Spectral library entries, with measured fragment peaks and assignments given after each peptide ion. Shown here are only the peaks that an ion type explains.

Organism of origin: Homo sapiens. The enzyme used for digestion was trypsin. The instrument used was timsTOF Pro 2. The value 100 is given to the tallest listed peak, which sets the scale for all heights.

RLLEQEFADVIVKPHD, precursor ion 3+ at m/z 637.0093
368.154 30 y3
404.237 6 y7^2+
458.743 9 b7^2+
496.246 10 y4
512.317 7 b4
595.315 44 y5
640.368 36 b5
690.354 11 y12-H2O^2+
708.402 48 y6
769.414 100 b6
771.418 14 b13^2+
819.969 8 b14^2+
888.483 27 b15^2+
916.486 39 b7
922.494 29 y8
987.515 9 b8
993.536 18 y9
1085.536 6 b9-NH3
1102.556 40 b9
1140.602 6 y10
Conf.: 99%

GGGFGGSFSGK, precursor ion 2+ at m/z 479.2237
291.164 6 y3
438.240 6 y4
470.222 3 prec-H2O^2+
525.270 2 y5
564.273 6 y6-H2O
582.286 15 y6
621.300 5 y7-H2O
639.306 100 y7
786.372 17 y8
843.389 4 y9
900.424 2 y10
Conf.: 99%